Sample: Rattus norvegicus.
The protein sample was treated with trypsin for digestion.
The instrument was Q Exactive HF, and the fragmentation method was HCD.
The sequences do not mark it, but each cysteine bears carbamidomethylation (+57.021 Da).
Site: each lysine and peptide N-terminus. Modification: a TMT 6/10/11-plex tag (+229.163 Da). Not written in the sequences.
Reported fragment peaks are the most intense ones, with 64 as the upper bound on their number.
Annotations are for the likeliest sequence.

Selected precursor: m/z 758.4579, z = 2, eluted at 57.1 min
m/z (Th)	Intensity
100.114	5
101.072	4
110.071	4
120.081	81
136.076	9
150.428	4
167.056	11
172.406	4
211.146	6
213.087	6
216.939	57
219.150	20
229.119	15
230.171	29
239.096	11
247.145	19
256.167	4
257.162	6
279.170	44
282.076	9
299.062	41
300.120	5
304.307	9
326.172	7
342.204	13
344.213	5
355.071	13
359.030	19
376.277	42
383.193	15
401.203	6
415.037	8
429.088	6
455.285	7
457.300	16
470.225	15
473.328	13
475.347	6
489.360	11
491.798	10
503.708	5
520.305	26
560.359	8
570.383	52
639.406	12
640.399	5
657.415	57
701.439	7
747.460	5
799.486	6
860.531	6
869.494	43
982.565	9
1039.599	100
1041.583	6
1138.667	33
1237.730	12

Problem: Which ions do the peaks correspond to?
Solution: 1039.599 -> b8; 120.081 -> imm(F); 657.415 -> b4; 570.383 -> b3; 279.170 -> y2; 869.494 -> b6; 1138.667 -> b9; 230.171 -> whole tag; 219.150 -> internal-VF-CO; 247.145 -> internal-VF; 457.300 -> b2; 383.193 -> internal-PDLG; 229.119 -> internal-DL; 1237.730 -> b10; 639.406 -> b4-H2O; 326.172 -> internal-PDL; 213.087 -> internal-PD; 344.213 -> b1; 300.120 -> internal-SPD; 256.167 -> internal-GVV

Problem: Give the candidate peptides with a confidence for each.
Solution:
1. NLISPDLGVVFL | firm

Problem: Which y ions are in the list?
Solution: y2.

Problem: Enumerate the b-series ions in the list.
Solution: b1, b2, b3, b4, b6, b8, b9 and b10.

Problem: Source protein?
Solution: Microtubule-associated protein 1B (Map1b, P15205), residues 348 to 359.

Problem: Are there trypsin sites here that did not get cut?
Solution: Zero.